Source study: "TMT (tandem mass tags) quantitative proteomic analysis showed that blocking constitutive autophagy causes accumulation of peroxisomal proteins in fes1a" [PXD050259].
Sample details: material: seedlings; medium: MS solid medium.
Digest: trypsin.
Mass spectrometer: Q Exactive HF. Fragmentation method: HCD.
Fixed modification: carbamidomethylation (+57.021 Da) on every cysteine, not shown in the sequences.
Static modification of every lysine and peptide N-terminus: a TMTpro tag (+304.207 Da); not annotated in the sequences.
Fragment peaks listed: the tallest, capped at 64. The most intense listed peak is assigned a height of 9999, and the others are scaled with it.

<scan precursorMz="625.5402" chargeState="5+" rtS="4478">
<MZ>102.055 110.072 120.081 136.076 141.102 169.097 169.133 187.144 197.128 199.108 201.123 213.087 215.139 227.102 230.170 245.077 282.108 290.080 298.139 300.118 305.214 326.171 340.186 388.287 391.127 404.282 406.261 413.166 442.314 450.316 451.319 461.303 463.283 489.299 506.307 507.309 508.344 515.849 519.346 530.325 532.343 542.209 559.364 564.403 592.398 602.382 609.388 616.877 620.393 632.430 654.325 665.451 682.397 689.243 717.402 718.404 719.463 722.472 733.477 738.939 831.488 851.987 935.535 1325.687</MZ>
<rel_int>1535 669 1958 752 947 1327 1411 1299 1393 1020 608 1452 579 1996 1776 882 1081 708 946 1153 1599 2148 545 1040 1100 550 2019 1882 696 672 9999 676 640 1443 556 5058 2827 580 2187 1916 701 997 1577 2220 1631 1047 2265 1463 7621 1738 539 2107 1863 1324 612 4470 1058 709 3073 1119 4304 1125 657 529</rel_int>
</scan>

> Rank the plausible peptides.
TTILPAEDEM[Oxidation]PEIMDSFKK (0.99)

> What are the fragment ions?
ion	m/z
immonium E	102.055
immonium F	120.081
int PAE	298.139
whole tag	305.214
int PEI	340.186
b1	406.261
int PAED	413.166
y2^2	442.314
y1	451.319
b2-18	489.299
b2	507.309
y3^2	515.849
int PAEDE	542.209
y4^2	559.364
a3	592.398
b3-18	602.382
y5^2	616.877
b3	620.393
y6^2	682.397
int PAEDEM[Oxidation]	689.243
b4	733.477
y7^2	738.939
y9^2	851.987

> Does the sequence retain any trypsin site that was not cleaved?
1 missed, following K18.

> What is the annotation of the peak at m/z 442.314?
Assignment for m/z 442.314: y2^2, i.e. the last 2 residues (KK), charge 2+.

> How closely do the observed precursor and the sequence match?
The computed m/z is 625.5413; the error is therefore -1.8 ppm.